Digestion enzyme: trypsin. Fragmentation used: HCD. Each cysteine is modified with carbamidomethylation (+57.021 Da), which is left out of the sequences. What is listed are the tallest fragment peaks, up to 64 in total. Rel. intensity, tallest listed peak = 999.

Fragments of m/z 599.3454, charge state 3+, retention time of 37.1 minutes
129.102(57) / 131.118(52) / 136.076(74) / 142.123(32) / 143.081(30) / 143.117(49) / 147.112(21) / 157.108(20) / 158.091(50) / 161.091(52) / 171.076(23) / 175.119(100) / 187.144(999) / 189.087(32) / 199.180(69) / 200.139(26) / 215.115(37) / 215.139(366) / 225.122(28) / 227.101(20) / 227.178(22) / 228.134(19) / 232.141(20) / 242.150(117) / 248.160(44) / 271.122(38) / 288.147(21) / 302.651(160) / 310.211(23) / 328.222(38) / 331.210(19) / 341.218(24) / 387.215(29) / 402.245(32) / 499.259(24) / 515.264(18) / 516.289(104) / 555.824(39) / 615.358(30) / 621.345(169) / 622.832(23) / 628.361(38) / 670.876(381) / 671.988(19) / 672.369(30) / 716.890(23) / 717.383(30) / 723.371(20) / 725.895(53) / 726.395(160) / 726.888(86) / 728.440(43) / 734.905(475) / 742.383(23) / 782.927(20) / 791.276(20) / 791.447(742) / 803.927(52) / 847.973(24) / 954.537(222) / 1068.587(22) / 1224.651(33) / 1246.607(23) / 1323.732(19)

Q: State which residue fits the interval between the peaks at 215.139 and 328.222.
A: The peaks are 113.083 apart, matching leucine or isoleucine (L/I) with residue mass 113.084.

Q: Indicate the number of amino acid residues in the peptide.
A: Length: 16 residues.

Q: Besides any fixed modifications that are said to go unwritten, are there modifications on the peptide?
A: No, none.

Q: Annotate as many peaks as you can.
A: y(1) +R 175.119, y(2) +G 232.141, y(3) +V 331.210, y(4) +A 402.245, y(5) +N 516.289, y(6) +V 615.358, y(7) +L 728.440, y(9) +PE 954.537, y(10)^2 +R 555.824, y(11)^2 +M 621.345, y(12)^2 +V 670.876, y(13)^2 +Q 734.905, y(14)^2 +L 791.447, b(2) +TL 215.139, b(3) +L 328.222, b(9) 1068.587, y(1)-18 157.108, y(1)-17 158.091, y(2)-17 215.115, y(5)-17 499.259, y(11)-17 1224.651, y(12)-17 1323.732, y(13)-18^2 725.895, y(13)-17^2 726.395, y(14)-17^2 782.927, b(3)-18 310.211, a(2) 187.144, int LL-28 199.180, int QV-28 200.139, int PE 227.101, int LL 227.178, int QV 228.134, int LQ 242.150, int MR 288.147, int LQV 341.218, int VMR 387.215

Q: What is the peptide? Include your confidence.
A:
  TLLQVMRPELVNAVGR (firm)

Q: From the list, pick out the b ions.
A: b2, b3 and b9.

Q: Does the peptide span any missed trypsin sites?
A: Zero.

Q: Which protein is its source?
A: Ankyrin (A0A068Y9K1), residues 561 to 576.

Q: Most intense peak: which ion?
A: Peak m/z 187.144 -> a(2): the first 2 residues (TL), charge 1+, minus CO.